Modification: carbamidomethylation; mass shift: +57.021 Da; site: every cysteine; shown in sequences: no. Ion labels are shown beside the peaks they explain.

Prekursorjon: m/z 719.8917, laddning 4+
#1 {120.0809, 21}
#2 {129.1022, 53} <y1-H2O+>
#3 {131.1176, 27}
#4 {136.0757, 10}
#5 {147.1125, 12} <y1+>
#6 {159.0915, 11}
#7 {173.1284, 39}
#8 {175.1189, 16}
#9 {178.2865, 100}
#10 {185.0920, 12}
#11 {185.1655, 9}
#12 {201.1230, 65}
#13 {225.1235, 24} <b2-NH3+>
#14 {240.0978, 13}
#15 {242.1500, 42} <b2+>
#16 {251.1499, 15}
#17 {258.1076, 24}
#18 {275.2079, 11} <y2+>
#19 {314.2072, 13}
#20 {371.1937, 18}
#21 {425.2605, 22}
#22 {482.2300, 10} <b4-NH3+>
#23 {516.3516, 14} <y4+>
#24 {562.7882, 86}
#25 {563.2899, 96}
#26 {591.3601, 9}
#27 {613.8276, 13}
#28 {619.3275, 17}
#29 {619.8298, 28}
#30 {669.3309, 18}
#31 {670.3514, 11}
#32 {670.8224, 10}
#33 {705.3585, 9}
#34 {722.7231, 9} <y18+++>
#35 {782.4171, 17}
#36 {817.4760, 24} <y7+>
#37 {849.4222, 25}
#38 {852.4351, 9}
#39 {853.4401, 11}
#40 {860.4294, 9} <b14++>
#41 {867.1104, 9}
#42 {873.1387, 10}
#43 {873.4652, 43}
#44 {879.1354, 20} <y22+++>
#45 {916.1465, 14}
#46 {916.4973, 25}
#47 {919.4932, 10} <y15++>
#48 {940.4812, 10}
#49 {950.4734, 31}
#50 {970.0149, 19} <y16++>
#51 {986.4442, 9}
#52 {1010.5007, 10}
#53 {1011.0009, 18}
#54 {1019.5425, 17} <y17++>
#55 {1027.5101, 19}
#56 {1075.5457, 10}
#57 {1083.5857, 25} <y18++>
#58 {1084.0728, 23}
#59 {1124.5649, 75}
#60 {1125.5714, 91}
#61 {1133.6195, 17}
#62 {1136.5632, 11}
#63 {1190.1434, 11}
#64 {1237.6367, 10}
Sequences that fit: {"LQQELVQVTHEREEQLVSVDQLKK": "good"}
Molecular formula: C124H210N36O42
Monoisotopic mass: 2875.5403 Da
Cleavages seen: 10 of 23
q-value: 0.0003
Species: Mus musculus
Observed mass: 2875.538 Da
Order taken from the database: L1-Q2, Q3-V6, H10-E14, Q15-V17, S18-D20, Q21-L22
Probably co-isolated: SLLPSSALEDHLR (2+), giving y1+ 175.12, b2+ 201.12, b3+ 314.21, y3+ 425.26, y5+ 669.33, y6+ 782.42, y8+ 940.48, y9+ 1027.51, y10+ 1124.56

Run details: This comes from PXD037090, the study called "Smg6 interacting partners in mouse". Organism(s): Mus musculus. Experimental condition: material: chromatoid body from testis; genotype: control (Smg6 floxed, Ngn3-Cre negative); extract: DDX4 immunoprecipitation (chromatoid body isolation). The enzyme used for digestion was trypsin. Tandem mass spectra were obtained on LTQ Orbitrap Elite by means of HCD fragmentation.